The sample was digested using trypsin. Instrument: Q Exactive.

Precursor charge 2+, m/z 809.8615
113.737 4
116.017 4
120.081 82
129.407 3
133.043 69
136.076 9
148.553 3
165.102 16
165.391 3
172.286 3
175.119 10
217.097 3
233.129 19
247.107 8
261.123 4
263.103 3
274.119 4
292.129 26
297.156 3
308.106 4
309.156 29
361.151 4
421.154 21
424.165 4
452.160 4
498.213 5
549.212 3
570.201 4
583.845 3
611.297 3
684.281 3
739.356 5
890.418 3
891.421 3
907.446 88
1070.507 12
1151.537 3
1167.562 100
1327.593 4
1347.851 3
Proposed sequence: SGFC(cam)PYPAGAIC(cam)YR
ID confidence: very strong, 99%
Modifications: carbamidomethylation on C4 and carbamidomethylation on C12 | Formula: C72H103N19O20S2 | Matched intensity: 83% | Cleavages seen: 8 of 13 | Precursor neutral mass: 1617.708 Da | Order not fixed by the main ion series: S1-F3, P7-A8, G9-A10, C12-Y13
Peak assignments:
- y1+, 175.119
- y3+, 498.213
- y4+, 611.297
- y6+, 739.356
- y8+, 907.446
- y9+, 1070.507
- y10+, 1167.562
- y11+, 1327.593
- b3+, 292.129
- b4+, 452.160
- b5+, 549.212
- y8-NH3+, 890.418
- b3-H2O+, 274.119
- a4+, 424.165
- int(PY-CO), 233.129
- int(PY), 261.123
- int(PAGA), 297.156
- int(FC(cam)), 308.106
- int(C(cam)PY), 421.154
- imm. F, 120.081
- imm. C(cam), 133.043
- imm. Y, 136.076